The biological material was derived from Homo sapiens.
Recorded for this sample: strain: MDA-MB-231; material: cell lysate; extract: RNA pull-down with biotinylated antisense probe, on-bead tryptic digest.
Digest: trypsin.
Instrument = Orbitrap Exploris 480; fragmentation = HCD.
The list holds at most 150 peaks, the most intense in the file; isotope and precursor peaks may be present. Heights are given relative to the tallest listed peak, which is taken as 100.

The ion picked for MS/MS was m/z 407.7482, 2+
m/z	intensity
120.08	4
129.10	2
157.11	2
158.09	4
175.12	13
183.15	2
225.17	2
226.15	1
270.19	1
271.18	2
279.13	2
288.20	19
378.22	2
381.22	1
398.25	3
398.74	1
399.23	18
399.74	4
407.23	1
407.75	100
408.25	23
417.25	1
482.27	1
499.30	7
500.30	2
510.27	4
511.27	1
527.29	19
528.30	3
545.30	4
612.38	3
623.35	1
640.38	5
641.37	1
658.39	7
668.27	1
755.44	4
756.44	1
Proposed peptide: RIEAGIR
Estimated confidence: 0.60
Alternative assignments: RPSSVLR (prob. 0.35)
More than one sequence is compatible with the scan.
Neutral mass: 813.482 Da
Fragment ions, taking the likeliest candidate: y1+ at 175.12 | y2+ at 288.20 | y5+ at 545.30 | y6+ at 658.39 | b2+ at 270.19 | b3+ at 399.23 | b5+ at 527.29 | b6+ at 640.38 | y1-H2O+ at 157.11 | y1-NH3+ at 158.09 | y2-NH3+ at 271.18 | y4-H2O+ at 398.25 | b3-H2O+ at 381.22 | b5-NH3+ at 510.27 | b6-NH3+ at 623.35 | a5+ at 499.30 | a6+ at 612.38 | precursor-H2O++ at 398.74 | precursor++ at 407.75 | precursor++ M+1 at 408.25 | a5+ M+1 at 500.30 | b5-NH3+ M+1 at 511.27 | b5+ M+1 at 528.30